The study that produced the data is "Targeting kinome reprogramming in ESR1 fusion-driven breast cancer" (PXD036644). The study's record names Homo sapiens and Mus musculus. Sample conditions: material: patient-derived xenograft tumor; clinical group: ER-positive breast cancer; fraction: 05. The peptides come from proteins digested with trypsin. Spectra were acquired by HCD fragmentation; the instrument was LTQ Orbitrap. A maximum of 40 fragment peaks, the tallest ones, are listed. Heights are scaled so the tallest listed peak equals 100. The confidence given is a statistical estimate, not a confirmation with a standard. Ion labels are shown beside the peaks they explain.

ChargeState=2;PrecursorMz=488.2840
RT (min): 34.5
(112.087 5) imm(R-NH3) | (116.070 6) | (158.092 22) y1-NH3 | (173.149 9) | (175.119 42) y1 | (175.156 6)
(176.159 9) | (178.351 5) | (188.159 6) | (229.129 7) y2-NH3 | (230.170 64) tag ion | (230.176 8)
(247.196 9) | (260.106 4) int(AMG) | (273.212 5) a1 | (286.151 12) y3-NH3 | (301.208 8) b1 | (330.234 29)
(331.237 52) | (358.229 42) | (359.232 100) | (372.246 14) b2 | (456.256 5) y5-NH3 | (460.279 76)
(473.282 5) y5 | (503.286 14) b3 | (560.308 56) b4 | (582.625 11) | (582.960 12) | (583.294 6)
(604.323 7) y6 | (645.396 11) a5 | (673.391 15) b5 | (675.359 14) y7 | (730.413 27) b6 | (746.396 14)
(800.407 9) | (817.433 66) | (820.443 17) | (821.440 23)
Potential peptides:
* [+229.1629]-AAMGLGAR | 99%
Molecular formula: C38[13C]4H75N12[15N]O11S
Monoisotopic mass: 974.5534 Da
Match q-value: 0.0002